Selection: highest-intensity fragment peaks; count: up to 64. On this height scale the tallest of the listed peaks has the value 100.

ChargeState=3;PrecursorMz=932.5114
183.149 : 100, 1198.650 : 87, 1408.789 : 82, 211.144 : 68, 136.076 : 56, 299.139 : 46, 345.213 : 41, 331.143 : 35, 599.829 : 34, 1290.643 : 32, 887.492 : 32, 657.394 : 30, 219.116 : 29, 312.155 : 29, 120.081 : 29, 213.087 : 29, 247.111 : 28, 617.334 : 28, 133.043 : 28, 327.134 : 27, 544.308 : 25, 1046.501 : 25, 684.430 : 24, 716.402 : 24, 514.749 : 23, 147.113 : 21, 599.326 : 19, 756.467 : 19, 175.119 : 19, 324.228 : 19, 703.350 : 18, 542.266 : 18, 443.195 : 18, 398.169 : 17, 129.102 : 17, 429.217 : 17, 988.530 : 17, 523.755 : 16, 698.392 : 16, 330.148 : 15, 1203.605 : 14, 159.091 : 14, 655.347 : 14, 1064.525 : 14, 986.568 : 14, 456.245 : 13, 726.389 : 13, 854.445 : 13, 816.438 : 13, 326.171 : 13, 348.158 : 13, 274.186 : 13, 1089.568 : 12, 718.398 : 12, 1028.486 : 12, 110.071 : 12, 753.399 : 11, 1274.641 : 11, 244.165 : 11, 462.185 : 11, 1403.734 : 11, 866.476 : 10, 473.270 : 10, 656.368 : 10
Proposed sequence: M[Oxidation]VTVGIVC[Carbamidomethyl]TSPILPLPDVMVLAQPTK 99%
PTMs: oxidation on M1 and carbamidomethylation on C8
Molecular formula: C125H215N29O36S3
Bonds covered: 17 of 25
Organism: Homo sapiens
Observed mass: 2794.512 Da
Stretches of unproven order: M1-V2, V4-I6, C8-S10, P11-I12, P16-D17, P24-T25
Fragment matches:
- 183.149: PI-CO internal
- 1198.650: y11
- 1408.789: y13
- 211.144: PI internal
- 345.213: y3
- 599.829: y11^2
- 887.492: y8
- 657.394: y6
- 219.116: a2
- 312.155: PDV internal
- 213.087: PD internal
- 247.111: b2
- 617.334: b6
- 133.043: immonium C(cam)
- 544.308: y5
- 1046.501: b10-H2O
- 716.402: b7
- 147.113: y1
- 599.326: b6-H2O
- 756.467: y7
- 324.228: PIL internal
- 542.266: PDVMV internal
- 443.195: PDVM internal
- 129.102: y1-H2O
- 429.217: b4-H2O
- 698.392: b7-H2O
- 330.148: b3-H2O
- 655.347: PDVMVL internal
- 1064.525: b10
- 986.568: y9
- 456.245: y4-NH3
- 326.171: LPD internal
- 348.158: b3
- 1274.641: b12
- 473.270: y4
- 656.368: y12^2

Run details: Biological source: Homo sapiens. The sample: material: ejaculated spermatozoa. Enzymatic digestion was performed using trypsin. Spectra were acquired by HCD fragmentation.